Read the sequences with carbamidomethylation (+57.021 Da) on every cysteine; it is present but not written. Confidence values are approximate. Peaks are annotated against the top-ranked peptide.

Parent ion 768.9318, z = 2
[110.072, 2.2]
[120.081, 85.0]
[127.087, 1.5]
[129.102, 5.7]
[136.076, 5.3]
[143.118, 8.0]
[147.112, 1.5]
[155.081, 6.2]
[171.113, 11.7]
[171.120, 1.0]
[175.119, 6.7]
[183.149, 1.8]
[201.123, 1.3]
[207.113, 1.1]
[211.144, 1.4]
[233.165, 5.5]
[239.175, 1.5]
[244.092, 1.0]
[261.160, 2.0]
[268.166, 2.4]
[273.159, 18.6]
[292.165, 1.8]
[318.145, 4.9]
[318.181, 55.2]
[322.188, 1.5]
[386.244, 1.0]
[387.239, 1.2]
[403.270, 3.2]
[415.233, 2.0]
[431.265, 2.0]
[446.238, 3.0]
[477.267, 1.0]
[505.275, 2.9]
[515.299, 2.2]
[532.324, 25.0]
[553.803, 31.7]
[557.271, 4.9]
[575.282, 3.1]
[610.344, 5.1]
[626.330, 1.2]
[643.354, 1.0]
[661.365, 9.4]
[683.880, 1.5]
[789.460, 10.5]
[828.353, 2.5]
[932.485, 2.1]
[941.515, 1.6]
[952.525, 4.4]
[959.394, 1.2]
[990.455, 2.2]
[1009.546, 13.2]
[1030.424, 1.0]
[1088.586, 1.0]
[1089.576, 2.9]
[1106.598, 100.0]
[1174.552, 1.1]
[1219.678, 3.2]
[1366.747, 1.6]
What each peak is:
m/z 175.119: y1
m/z 322.188: y2
m/z 532.324: y4
m/z 661.365: y5
m/z 789.460: y6
m/z 952.525: y7
m/z 1009.546: y8
m/z 505.275: y8(2+)
m/z 1106.598: y9
m/z 553.803: y9(2+)
m/z 1219.678: y10
m/z 610.344: y10(2+)
m/z 1366.747: y11
m/z 683.880: y11(2+)
m/z 171.113: b2
m/z 318.181: b3
m/z 431.265: b4
m/z 515.299: y4-NH3
m/z 643.354: y5-H2O
m/z 1088.586: y9-H2O
m/z 1089.576: y9-NH3
m/z 143.118: a2
m/z 403.270: a4
m/z 127.087: internal PG-CO
m/z 155.081: internal PG
m/z 183.149: internal LP-CO
m/z 211.144: internal LP
m/z 233.165: internal LF-CO
m/z 261.160: internal LF
m/z 268.166: internal LPG
m/z 292.165: internal YK
m/z 318.145: internal PGY
m/z 415.233: internal FLPG
m/z 446.238: internal PGYK
m/z 575.282: internal PGYKE
m/z 120.081: imm F
m/z 136.076: imm Y
Top hit: GLFLPGYKEPLFR (confident)
PTMs: none
Chemical formula: C76H113N17O17
Calculated monoisotopic mass: 1535.8500 Da
Error: -0.6 ppm
Bonds covered: 10 of 12
Organism: Dicentrarchus labrax
Residues the ladder does not order: G1-L2, P10-L11

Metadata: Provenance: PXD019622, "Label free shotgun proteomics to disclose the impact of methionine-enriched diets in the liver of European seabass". The sample derives from Dicentrarchus labrax. Sample conditions: material: liver; time: 85 days of feeding. Proteins were subjected to digestion with trypsin. Analysis was carried out on Q Exactive.